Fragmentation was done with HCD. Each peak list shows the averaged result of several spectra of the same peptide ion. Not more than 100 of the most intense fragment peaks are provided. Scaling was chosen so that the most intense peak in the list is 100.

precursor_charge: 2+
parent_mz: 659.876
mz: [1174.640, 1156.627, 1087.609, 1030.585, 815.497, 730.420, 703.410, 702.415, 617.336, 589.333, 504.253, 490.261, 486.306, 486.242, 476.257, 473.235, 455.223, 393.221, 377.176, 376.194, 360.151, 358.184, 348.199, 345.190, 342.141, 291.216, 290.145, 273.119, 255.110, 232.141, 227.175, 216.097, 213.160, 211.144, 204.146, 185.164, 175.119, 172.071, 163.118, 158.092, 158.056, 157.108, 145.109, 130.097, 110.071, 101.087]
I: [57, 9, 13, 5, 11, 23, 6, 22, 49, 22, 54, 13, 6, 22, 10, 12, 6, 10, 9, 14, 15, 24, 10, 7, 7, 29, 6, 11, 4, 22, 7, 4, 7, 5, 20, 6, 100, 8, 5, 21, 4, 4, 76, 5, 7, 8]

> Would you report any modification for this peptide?
Reportable modification: yes; an iTRAQ 4-plex tag on the N-terminus.

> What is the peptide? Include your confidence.
* [iTRAQ4plex]-SGSQLLVLSDR	very strong

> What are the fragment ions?
175.119 y1+, 145.109 cleaved tag, 504.253 b4+, 617.336 b5+, 358.184 b3-H2O+, 730.420 b6+, 232.141 b1+, 486.242 b4-H2O+, 589.333 y5+, 702.415 y6+, 158.092 y1-NH3+, 204.146 a1+, 360.151 y3-NH3+, 376.194 b3+, 490.261 y4+, 1087.609 y10+, 473.235 y4-NH3+, 815.497 y7+, 273.119 y2-NH3+, 348.199 a3+, 476.257 a4+, 377.176 y3+, 213.160 int LV, 227.175 int LL, 185.164 int LV-CO, 290.145 y2+, 703.410 y6+ M+1, 1030.585 y9+, 216.097 int SQ, 157.108 y1-H2O+

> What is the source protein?
Ferredoxin-dependent glutamate synthase 1, chloroplastic/mitochondrial (GLU1, Q9ZNZ7), residues 705 to 715.

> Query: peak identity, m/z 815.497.
At m/z 815.497 the ion is y7+, which denotes the last 7 residues (LLVLSDR), charge 1+.

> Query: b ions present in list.
b1, b3, b4, b5 and b6.

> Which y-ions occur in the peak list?
y1, y2, y3, y4, y5, y6, y7, y9 and y10.